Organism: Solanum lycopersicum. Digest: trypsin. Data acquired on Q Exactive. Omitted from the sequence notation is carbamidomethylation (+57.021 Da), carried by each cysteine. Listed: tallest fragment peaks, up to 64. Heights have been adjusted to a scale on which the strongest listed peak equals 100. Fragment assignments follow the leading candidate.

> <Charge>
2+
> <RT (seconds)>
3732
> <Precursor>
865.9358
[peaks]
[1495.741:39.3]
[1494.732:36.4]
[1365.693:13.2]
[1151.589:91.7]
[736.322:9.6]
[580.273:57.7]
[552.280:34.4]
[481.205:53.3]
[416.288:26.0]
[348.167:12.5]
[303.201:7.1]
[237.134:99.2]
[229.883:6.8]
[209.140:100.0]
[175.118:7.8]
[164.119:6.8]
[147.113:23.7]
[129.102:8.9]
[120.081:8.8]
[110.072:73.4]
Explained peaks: y1+ +K 147.11 | y3+ +GV 303.20 | y4+ +L 416.29 | y11+ 1151.59 | y13+ +DV 1365.69 | y14+ +E 1494.73 | b2+ +HV 237.13 | b4+ +ED 481.21 | b5+ +V 580.27 | y1-H2O+ 129.10 | b3-H2O+ 348.17 | a2+ 209.14 | a5+ 552.28 | immonium H 110.07 | immonium F 120.08 | y14+ isotope 1495.74
Leading candidate: HVEDVPTFTSSDLGVK, strong, 90%
Modified residues: none | Formula: C76H119N19O27 | Error: +2.8 ppm | Matched intensity: 96%